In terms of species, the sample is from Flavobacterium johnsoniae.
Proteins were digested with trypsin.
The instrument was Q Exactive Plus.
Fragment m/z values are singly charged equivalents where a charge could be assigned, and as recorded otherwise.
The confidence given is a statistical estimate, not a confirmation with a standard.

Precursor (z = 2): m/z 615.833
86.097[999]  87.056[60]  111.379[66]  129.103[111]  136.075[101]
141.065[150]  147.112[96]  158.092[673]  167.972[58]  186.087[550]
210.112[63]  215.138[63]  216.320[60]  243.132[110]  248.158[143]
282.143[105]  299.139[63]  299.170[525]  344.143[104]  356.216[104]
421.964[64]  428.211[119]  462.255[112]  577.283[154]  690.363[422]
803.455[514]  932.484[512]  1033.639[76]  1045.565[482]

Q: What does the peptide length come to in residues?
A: It has 11 residues.

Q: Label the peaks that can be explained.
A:
147.112 y1 +K
248.158 y2 +T
462.255 y4 +DV
577.283 y5 +D
690.363 y6 +I
803.455 y7 +I
932.484 y8 +E
1045.565 y9 +L
186.087 b2 +NA
299.170 b3 +L
428.211 b4 +E
129.103 y1-H2O
282.143 b3-NH3
87.056 a1
158.092 a2
215.138 internal-LE-CO
243.132 internal-LE
344.143 internal-IDD
356.216 internal-LEI
86.097 imm(L/I)

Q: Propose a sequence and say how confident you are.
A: NALEIIDDVTK (confidence 0.99)

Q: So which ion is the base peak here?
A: m/z 86.097 corresponds to imm(L/I), i.e. the immonium ion of leucine or isoleucine.

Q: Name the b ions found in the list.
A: b2, b3 and b4.